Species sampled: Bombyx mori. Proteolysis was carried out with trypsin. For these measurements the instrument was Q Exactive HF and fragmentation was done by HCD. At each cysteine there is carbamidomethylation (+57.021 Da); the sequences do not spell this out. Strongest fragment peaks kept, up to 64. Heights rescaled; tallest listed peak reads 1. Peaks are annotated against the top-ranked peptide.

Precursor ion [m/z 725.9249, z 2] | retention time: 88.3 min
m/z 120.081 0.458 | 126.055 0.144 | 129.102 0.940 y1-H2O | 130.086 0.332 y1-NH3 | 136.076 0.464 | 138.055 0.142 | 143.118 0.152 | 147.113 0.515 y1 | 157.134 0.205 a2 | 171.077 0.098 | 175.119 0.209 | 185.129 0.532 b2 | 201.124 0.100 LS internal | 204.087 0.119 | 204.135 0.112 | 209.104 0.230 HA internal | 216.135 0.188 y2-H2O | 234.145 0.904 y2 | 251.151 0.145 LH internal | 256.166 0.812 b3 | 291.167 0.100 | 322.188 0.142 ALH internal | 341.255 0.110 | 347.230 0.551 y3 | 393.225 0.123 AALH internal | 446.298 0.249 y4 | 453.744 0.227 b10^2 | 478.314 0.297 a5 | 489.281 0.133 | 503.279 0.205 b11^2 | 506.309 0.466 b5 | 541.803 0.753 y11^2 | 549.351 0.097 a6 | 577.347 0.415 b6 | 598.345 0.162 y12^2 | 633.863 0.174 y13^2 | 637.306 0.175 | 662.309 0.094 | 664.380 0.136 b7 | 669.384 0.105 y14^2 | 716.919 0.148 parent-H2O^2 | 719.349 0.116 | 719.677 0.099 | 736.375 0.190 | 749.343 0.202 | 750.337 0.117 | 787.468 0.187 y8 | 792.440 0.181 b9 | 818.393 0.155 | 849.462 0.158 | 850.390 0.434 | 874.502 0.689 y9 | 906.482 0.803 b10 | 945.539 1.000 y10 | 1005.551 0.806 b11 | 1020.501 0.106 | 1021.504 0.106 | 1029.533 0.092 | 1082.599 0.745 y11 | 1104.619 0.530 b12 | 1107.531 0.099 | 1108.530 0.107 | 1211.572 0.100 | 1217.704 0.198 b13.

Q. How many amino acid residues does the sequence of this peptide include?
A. The peptide is 15 residues long.

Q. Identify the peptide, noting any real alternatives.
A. LAALHASGANVVLSK
Probability correct: 99%
Probable co-eluting peptide: TKSESGVEFTSGITSNQESGK, charge 3, m/z 725.02; its peaks: y2 = 204.135, y3 = 291.167, y6 = 662.309, y7 = 749.343, b8 = 818.393, y8 = 850.390, y10 = 1020.501, y11 = 1107.531